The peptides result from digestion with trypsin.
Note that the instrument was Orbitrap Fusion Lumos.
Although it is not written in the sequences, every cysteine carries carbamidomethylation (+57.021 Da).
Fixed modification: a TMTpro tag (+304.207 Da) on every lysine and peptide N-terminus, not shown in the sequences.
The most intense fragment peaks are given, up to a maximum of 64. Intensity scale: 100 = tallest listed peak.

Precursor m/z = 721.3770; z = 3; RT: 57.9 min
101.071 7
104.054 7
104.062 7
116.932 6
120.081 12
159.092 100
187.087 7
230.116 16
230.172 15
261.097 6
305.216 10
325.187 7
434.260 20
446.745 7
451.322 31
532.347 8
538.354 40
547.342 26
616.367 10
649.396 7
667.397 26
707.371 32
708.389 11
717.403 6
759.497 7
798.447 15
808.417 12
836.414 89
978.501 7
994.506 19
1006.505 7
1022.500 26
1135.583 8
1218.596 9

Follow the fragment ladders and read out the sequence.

The neutral mass is 2161.109 Da for the 3+ precursor at m/z 721.3770.

We read the y series from the C-terminus, starting from water plus a proton (19.018):
y1 451.322: +432.304 = K(+304.21)
y2 538.354: +87.032 = S
y3 667.397: +129.043 = E
y4 798.447: +131.050 = M
Mass difference, last y ion to MH+: 1363.67 = a gap, left open

b series, reading in from the N-terminus, initial value a proton (1.007):
b1 434.260: +433.253 = E with the terminal +304.21
b2 547.342: +113.082 = L/I
b3 707.371: +160.029 = C(+57.02)
b4 836.414: +129.043 = E
b5 1022.500: +186.086 = W
b6 1135.583: +113.083 = L/I

Joining the ladders at b 1135.583 and y 798.447: 229.09 = tentatively Q + T, order unknown

These singly charged ions give only part of the sequence: ELCEWL[229.09]MESK. L is written for L/I.

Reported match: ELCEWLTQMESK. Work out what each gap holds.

Gap 229.09 -> TQ (229.106)
Calculated mass 2161.104 Da; observed 2161.109 Da.

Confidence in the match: very high
Fragment assignments: imm. W (159.092), b4 (836.414), y2 (538.354), b3 (707.371), y1 (451.322), y3 (667.397), b5 (1022.500), b2 (547.342), b1 (434.260), a5 (994.506), internal TQ (230.116), y4 (798.447), a4 (808.417), whole tag (305.216), b6 (1135.583), imm. Q (101.071), imm. M (104.054)